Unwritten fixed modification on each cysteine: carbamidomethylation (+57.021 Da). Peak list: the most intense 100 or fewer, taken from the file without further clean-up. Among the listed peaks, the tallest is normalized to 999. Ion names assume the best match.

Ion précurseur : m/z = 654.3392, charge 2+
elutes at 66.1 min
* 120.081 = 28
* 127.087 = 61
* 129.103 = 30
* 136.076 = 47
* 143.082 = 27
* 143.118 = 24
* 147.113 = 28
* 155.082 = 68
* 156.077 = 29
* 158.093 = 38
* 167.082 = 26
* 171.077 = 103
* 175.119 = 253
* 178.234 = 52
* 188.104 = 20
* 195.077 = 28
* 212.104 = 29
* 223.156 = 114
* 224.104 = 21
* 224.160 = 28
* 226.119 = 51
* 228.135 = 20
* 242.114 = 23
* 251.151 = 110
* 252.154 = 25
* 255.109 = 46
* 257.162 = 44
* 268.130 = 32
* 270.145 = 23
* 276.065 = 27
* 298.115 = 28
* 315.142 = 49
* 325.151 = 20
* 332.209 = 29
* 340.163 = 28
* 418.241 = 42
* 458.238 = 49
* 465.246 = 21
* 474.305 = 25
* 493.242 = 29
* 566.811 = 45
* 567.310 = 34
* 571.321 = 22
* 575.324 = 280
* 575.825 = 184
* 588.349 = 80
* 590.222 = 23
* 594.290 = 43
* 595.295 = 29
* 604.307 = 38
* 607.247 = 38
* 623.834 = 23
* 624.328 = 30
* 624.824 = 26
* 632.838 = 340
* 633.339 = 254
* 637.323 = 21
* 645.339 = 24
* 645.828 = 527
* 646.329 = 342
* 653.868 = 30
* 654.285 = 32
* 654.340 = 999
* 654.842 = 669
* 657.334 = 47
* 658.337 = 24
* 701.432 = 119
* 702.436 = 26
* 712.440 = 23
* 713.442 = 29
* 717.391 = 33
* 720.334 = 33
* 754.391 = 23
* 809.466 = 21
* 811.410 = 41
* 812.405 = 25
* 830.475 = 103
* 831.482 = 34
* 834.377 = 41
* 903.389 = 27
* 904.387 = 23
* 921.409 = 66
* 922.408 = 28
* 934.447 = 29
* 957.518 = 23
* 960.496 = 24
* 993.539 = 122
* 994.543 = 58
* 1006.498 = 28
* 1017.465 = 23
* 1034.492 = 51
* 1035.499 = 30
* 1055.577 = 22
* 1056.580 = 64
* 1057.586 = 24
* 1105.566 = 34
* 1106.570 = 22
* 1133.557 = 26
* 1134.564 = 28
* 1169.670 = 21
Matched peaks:
y1 +R 175.119
y4 +SLV 474.305
y5 +N 588.349
y6 +I 701.432
y7 +E 830.475
y8 +Y 993.539
y9²⁺ +R 575.324
b2 +[+43.0058]-DR 315.142
b4 +YE 607.247
b5 +I 720.334
b6 +N 834.377
b7 +S 921.409
b8 +L 1034.492
b9 +V 1133.557
y1-NH3 158.093
y2-NH3 257.162
y5-NH3 571.321
y9-NH3²⁺ 566.811
b2-NH3 298.115
b4-NH3 590.222
b8-NH3 1017.465
a8 1006.498
a9 1105.566
precursor-H2O²⁺ 645.339
precursor-NH3²⁺ 645.828
precursor²⁺ 654.340
internal IN 228.135
imm. Y 136.076
y9-NH3²⁺ M+1 567.310
y9²⁺ M+1 575.825
precursor-NH3²⁺ M+1 646.329
precursor²⁺ M+1 654.842
y6 M+1 702.436
y7 M+1 831.482
b7 M+1 922.408
y8 M+1 994.543
b8 M+1 1035.499
a9 M+1 1106.570
b9 M+1 1134.564
Peptide: [+43.0058]-DRYEINSLVR
Reliability: 0.80
Measured neutral mass: 1306.664 Da

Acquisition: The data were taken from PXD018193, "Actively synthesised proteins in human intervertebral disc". Source organism: Homo sapiens. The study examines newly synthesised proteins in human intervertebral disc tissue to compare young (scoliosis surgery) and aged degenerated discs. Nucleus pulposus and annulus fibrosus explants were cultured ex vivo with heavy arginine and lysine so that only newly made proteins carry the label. Experimental condition: material: annulus fibrosus; clinical group: adolescent idiopathic scoliosis (young, non-degenerated); treatment: ex vivo explant culture with heavy arginine and lysine in hypoxia (1% oxygen); time: 7 days; medium: arginine- and lysine-free alpha-MEM with 10% dialysed FBS, Arg6 and Lys4. For digestion, trypsin was used. Instrument: Orbitrap Fusion Lumos, HCD.